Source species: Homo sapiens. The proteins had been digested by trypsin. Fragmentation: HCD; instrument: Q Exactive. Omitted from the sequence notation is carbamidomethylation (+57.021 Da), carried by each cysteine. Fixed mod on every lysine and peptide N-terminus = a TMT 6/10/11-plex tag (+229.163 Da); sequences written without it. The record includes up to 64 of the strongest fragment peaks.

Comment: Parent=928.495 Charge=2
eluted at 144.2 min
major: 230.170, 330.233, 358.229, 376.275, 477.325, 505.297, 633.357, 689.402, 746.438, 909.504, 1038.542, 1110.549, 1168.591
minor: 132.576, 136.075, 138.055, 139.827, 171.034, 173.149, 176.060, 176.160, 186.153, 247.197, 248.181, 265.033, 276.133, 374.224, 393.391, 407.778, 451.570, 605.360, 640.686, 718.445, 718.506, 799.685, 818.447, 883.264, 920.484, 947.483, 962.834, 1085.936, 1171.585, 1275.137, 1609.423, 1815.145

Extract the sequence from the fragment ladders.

Neutral precursor mass: 1854.975 Da, from m/z 928.495 at charge 2+.

y ions: C-terminus first, starting mass water plus a proton (19.018):
y1 376.275: +357.257 = K(+229.16)
y2 477.325: +101.050 = T
y4 689.402: +212.077 = maybe D + P; order not shown
y5 818.447: +129.045 = E
y6 947.483: +129.036 = E
y7 1110.549: +163.066 = Y
MH+ - last y ion: 745.43 = residues left unassigned

b series read N-terminus first; origin at a proton (1.007):
b1 358.229: +357.222 = Q with the terminal +229.16
b2 505.297: +147.068 = F
b3 633.357: +128.060 = Q
b4 746.438: +113.081 = L/I
b5 909.504: +163.066 = Y
b6 1038.542: +129.038 = E

That gives QFQLYEE<212.077>TK; these steps do not settle the rest. Read L as L or I.

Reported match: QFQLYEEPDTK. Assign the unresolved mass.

212.077: PD, 212.080 by calculation
Whole peptide: calculated 1854.977 Da, measured 1854.975.

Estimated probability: 0.99
Marked peaks:
ion	m/z
y1+	376.275
y2+	477.325
y4+	689.402
y5+	818.447
y6+	947.483
y7+	1110.549
b1+	358.229
b2+	505.297
b3+	633.357
b4+	746.438
b5+	909.504
b6+	1038.542
a1+	330.233
a3+	605.360
a4+	718.445
internal FQ	276.133
imm. Y	136.075
whole tag	230.170